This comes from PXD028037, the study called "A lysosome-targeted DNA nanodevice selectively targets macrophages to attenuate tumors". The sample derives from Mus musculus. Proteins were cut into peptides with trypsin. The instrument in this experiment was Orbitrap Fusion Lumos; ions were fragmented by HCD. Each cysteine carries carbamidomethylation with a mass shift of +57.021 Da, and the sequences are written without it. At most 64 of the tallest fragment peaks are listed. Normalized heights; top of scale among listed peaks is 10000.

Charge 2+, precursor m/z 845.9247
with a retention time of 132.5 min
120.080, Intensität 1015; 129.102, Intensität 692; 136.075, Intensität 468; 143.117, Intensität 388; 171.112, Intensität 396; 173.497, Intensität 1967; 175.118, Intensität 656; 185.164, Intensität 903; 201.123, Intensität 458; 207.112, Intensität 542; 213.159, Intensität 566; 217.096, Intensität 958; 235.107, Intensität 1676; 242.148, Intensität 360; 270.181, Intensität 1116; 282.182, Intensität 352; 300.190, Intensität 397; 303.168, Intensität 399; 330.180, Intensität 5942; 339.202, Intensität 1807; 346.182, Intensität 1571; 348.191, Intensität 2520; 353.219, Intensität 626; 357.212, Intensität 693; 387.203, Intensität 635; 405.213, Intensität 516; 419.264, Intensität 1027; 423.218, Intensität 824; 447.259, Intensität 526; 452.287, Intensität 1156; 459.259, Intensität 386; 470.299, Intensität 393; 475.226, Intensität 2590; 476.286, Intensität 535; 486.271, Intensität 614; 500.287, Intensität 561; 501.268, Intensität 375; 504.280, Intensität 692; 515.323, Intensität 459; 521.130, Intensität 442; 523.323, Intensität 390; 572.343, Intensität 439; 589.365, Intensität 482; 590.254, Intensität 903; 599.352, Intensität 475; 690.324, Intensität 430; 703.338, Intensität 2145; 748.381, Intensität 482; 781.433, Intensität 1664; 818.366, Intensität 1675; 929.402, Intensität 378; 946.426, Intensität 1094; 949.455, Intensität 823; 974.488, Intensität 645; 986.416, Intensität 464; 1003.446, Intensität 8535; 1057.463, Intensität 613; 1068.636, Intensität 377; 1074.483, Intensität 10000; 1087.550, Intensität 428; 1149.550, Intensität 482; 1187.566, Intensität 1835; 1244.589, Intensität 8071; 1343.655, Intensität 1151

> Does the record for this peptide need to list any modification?
Yes, the peptide is modified: deamidation on N12.

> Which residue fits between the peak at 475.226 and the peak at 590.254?
For a gap of 115.028, the match is asparagine (N) with deamidation, with residue mass 115.027.

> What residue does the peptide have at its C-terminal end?
R (arginine).

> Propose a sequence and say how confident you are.
FSLVGIAGQDLN(deam)EGNR
Certainty: secure, 99%
Could also be: none in contention

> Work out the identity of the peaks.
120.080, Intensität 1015 [imm(F)]; 129.102, Intensität 692 [?]; 136.075, Intensität 468 [?]; 143.117, Intensität 388 [internal-GI-CO]; 171.112, Intensität 396 [internal-GI]; 173.497, Intensität 1967 [?]; 175.118, Intensität 656 [y1]; 185.164, Intensität 903 [internal-LV-CO]; 201.123, Intensität 458 [internal-SL]; 207.112, Intensität 542 [a2]; 213.159, Intensität 566 [internal-LV]; 217.096, Intensität 958 [b2-H2O]; 235.107, Intensität 1676 [b2]; 242.148, Intensität 360 [internal-GIA]; 270.181, Intensität 1116 [internal-LVG]; 282.182, Intensität 352 [internal-SLV-H2O]; 300.190, Intensität 397 [internal-SLV]; 303.168, Intensität 399 [?]; 330.180, Intensität 5942 [b3-H2O]; 339.202, Intensität 1807 [?]; 346.182, Intensität 1571 [y3]; 348.191, Intensität 2520 [b3]; 353.219, Intensität 626 [?]; 357.212, Intensität 693 [internal-SLVG]; 387.203, Intensität 635 [?]; 405.213, Intensität 516 [?]; 419.264, Intensität 1027 [a4]; 423.218, Intensität 824 [?]; 447.259, Intensität 526 [b4]; 452.287, Intensität 1156 [?]; 459.259, Intensität 386 [?]; 470.299, Intensität 393 [?]; 475.226, Intensität 2590 [y4]; 476.286, Intensität 535 [a5]; 486.271, Intensität 614 [b5-H2O]; 500.287, Intensität 561 [?]; 501.268, Intensität 375 [?]; 504.280, Intensität 692 [b5]; 515.323, Intensität 459 [?]; 521.130, Intensität 442 [?]; 523.323, Intensität 390 [?]; 572.343, Intensität 439 [?]; 589.365, Intensität 482 [?]; 590.254, Intensität 903 [y5]; 599.352, Intensität 475 [b6-H2O]; 690.324, Intensität 430 [?]; 703.338, Intensität 2145 [y6]; 748.381, Intensität 482 [?]; 781.433, Intensität 1664 [?]; 818.366, Intensität 1675 [y7]; 929.402, Intensität 378 [y8-NH3]; 946.426, Intensität 1094 [y8]; 949.455, Intensität 823 [?]; 974.488, Intensität 645 [?]; 986.416, Intensität 464 [y9-NH3]; 1003.446, Intensität 8535 [y9]; 1057.463, Intensität 613 [y10-NH3]; 1068.636, Intensität 377 [?]; 1074.483, Intensität 10000 [y10]; 1087.550, Intensität 428 [?]; 1149.550, Intensität 482 [?]; 1187.566, Intensität 1835 [y11]; 1244.589, Intensität 8071 [y12]; 1343.655, Intensität 1151 [y13]

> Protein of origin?
Plastin-2 (Lcp1, Q61233), residues 473 to 488.

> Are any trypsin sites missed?
Missed sites: 0.

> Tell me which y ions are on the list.
y1, y3, y4, y5, y6, y7, y8, y9, y10, y11, y12 and y13.

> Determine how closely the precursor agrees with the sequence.
The calculated m/z comes out at 845.9234, for an error of +1.6 ppm.